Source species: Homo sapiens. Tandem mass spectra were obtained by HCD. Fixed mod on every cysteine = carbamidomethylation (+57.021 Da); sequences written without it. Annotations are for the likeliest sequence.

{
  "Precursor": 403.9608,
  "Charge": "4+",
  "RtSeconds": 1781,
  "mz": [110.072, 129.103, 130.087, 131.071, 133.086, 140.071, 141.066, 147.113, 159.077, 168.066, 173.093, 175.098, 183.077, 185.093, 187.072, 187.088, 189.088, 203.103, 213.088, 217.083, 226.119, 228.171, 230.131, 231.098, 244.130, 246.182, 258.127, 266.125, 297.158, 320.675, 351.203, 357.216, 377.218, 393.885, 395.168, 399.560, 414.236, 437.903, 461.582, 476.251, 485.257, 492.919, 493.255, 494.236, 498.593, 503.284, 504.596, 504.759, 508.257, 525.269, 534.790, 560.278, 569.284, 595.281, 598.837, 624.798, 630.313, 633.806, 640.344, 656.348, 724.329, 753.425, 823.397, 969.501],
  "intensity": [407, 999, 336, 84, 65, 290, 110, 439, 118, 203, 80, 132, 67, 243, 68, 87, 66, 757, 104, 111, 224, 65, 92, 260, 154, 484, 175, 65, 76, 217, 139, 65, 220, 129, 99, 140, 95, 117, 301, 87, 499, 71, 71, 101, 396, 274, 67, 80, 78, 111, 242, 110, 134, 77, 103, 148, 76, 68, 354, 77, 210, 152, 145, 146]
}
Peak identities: y1 = 147.113, y2 = 246.182, y4 = 503.284, y5 = 640.344, y5^2+ = 320.675, y6 = 753.425, y6^2+ = 377.218, y8 = 969.501, y8^2+ = 485.257, y9^2+ = 534.790, y10^2+ = 598.837, y10^3+ = 399.560, y11^2+ = 656.348, y11^3+ = 437.903, y12^3+ = 461.582, y13^3+ = 504.596, b2 = 231.098, y1-18 = 129.103, y1-17 = 130.087, y2-18 = 228.171, y3-18 = 357.216, y8-18^2+ = 476.251, b2-18 = 213.088, a2 = 203.103, int(AD-28) = 159.077, int(AD) = 187.072, int(SE-28) = 189.088, int(SE) = 217.083, int(DK) = 244.130, int(HQ) = 266.125, int(HQE) = 395.168, int(ADKV) = 414.236, int(HQEV) = 494.236, int(ELHQ) = 508.257, imm(H) = 110.072
Call: TEADKVSELHQEVK (confidence 99%)
PTMs: none; Chemical formula: C68H113N19O26; Theoretical neutral mass: 1611.8104 Da; Bonds covered: 11 of 13; From protein: Protein kinase C and casein kinase substrate in neurons protein 1 (PACSIN1, Q9BY11); Order not shown by the fragments: S7-E8, Q11-E12